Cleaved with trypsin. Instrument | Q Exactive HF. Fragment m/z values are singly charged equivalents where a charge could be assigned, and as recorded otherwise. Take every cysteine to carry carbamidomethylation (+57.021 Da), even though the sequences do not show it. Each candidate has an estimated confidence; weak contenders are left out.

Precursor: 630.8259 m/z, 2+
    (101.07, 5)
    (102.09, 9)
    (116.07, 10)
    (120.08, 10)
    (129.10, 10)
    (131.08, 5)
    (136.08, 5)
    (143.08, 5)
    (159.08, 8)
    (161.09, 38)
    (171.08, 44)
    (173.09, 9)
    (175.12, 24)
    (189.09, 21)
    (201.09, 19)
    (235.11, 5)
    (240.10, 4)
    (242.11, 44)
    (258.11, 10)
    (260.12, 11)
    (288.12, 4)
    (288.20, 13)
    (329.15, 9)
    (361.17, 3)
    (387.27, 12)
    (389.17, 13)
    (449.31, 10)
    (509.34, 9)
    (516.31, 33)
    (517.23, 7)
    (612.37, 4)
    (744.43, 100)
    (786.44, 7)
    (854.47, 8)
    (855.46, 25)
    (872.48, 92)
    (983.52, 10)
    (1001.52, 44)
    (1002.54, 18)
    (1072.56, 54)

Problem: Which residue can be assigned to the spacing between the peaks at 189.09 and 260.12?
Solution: Delta = 71.03; match: alanine (A) (residue mass 71.04).

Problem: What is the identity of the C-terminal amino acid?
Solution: Arginine, symbol R.

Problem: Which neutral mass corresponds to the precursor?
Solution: 1259.637 Da, found by subtracting 1.00728 from the m/z and multiplying the difference by 2.

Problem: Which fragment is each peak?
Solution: y1 +R 175.12 | y2 +L 288.20 | y3 +V 387.27 | y4 +E 516.31 | y6 +ID 744.43 | y7 +Q 872.48 | y8 +E 1001.52 | y9 +A 1072.56 | b2 +TS 189.09 | b3 +A 260.12 | b4 +E 389.17 | b5 +Q 517.23 | y7-H2O 854.47 | y7-NH3 855.46 | y8-H2O 983.52 | b2-H2O 171.08 | b3-H2O 242.11 | a2 161.09 | a4 361.17 | internal-SA-CO 131.08 | internal-SA 159.08 | internal-AE-CO 173.09 | internal-AE 201.09 | internal-EQ-H2O 240.10 | internal-EQ 258.11 | internal-SAE 288.12 | internal-AEQ 329.15 | immonium Q 101.07

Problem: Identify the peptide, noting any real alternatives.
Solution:
1. TSAEQIDEVLR: confident, 99%